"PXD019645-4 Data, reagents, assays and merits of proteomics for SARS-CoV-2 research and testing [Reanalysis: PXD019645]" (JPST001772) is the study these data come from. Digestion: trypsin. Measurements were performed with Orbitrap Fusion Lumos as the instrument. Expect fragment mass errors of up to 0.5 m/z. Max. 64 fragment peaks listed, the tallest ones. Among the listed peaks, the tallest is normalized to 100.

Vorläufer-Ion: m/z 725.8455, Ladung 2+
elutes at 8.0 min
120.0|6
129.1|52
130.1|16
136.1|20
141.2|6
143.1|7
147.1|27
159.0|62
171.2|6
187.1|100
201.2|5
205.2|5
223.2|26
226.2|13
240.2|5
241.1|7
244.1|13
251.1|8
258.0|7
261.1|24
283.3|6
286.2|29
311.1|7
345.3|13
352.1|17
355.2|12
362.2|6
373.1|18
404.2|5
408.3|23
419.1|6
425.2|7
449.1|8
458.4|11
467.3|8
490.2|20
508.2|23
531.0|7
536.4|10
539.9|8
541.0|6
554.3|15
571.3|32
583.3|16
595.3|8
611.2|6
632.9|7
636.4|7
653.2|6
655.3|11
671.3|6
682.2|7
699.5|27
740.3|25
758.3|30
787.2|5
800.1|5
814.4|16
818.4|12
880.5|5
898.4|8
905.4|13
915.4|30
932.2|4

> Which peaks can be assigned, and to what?
immonium F: 120.0
y1-H2O+: 129.1
immonium Y: 136.1
y1+: 147.1
a2+: 159.0
b2+: 187.1
y2-NH3+: 244.1
y2+: 261.1
b3+: 286.2
b4-H2O+: 355.2
b4+: 373.1
y3+: 408.3
y7++: 458.4
a5+: 508.2
b5+: 536.4
y8++: 539.9
y4-NH3+: 554.3
y4+: 571.3
y9++: 583.3
y10++: 632.9
y5+: 699.5
y6+: 814.4
b8+: 880.5
y7-NH3+: 898.4
y7+: 915.4

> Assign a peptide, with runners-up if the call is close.
#1 DAVSYTDKYFNK [99%]

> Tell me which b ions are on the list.
b2, b3, b4, b5 and b8.

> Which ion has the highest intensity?
The annotation at m/z 187.1 is b2+, which stands for the first 2 residues (DA), charge 1+.